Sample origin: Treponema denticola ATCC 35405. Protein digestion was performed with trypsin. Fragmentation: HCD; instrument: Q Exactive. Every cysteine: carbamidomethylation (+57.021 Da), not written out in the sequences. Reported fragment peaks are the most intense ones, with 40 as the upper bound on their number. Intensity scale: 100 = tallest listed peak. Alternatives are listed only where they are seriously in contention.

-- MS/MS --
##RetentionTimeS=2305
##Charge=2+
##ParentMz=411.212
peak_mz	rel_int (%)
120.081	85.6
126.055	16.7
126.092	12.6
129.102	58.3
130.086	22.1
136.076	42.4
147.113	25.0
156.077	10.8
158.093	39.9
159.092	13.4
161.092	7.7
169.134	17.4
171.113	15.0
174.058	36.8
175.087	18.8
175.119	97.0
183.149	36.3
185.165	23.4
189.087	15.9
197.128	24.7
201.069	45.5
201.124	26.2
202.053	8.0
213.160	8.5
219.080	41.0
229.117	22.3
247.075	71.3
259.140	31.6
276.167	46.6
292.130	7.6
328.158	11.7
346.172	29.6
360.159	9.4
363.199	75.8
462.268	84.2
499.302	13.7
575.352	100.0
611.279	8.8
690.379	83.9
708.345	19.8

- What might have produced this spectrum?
  MDLVSTR (prob. 0.99)

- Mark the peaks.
  158.093 is y1-NH3 | 161.092 is internal-ST-CO | 175.119 is y1 | 185.165 is internal-LV-CO | 189.087 is internal-ST | 201.124 is internal-DL-CO | 213.160 is internal-LV | 219.080 is a2 | 229.117 is internal-DL | 247.075 is b2 | 259.140 is y2-NH3 | 276.167 is y2 | 346.172 is y3-NH3 | 360.159 is b3 | 363.199 is y3 | 462.268 is y4 | 575.352 is y5 | 690.379 is y6

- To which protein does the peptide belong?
  Threonine synthase, putative (TDE_2676, Q73J99), residues 1 to 7.

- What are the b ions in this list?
  b2 and b3.

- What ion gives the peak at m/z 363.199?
  m/z 363.199: y3, the last 3 residues (STR), charge 1+.